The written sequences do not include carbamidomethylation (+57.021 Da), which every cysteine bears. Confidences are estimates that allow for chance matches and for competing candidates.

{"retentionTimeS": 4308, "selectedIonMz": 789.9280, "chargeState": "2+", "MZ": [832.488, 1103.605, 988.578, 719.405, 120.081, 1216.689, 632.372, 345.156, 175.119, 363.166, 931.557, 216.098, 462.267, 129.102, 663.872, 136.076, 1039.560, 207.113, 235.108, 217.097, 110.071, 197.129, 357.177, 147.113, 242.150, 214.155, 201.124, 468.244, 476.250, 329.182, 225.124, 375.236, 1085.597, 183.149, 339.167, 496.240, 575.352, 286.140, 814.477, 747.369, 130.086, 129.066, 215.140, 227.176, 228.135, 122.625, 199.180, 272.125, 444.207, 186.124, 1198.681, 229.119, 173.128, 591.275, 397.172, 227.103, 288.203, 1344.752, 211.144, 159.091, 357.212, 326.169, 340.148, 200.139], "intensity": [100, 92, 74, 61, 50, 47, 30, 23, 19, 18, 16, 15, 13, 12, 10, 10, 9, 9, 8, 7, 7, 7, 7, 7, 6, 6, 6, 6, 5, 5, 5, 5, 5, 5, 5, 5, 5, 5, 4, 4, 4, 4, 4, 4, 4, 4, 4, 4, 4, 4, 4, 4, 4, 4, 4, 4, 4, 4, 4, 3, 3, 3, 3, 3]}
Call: FSQLDGVLSGLSSIR (0.99)
Modifications: none
Chemical formula: C69H115N19O23
Monoisotopic mass: 1577.8413 Da
Precursor mass error: +0.1 ppm
Cleavages seen: 13 of 14
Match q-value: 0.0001
Neutral mass: 1577.841 Da
Interpreted peaks: Imm-F (120.081); internal LS-CO (173.128); y1 (175.119); internal LS (201.124); a2 (207.113); internal QL-CO (214.155); internal SQ (216.098); b2-H2O (217.097); internal LD (229.119); b2 (235.108); internal QL (242.150); internal DGV (272.125); internal LDG (286.140); y2 (288.203); internal SQL (329.182); b3-H2O (345.156); internal QLD (357.177); internal GVLS (357.212); b3 (363.166); y3 (375.236); internal SQLD (444.207); y4 (462.267); b4 (476.250); y5 (575.352); b5 (591.275); y6 (632.372); y13-H2O++ (663.872); y7 (719.405); b7 (747.369); y8-H2O (814.477); y8 (832.488); y9 (931.557); y10 (988.578); y11-H2O (1085.597); y11 (1103.605); y12-H2O (1198.681); y12 (1216.689); y13 (1344.752)

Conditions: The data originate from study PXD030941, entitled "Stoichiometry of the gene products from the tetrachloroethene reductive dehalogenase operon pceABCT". The sample is from Dehalobacter restrictus. The enzyme used for digestion was trypsin. MS/MS on Orbitrap Exploris 480, fragmentation by HCD.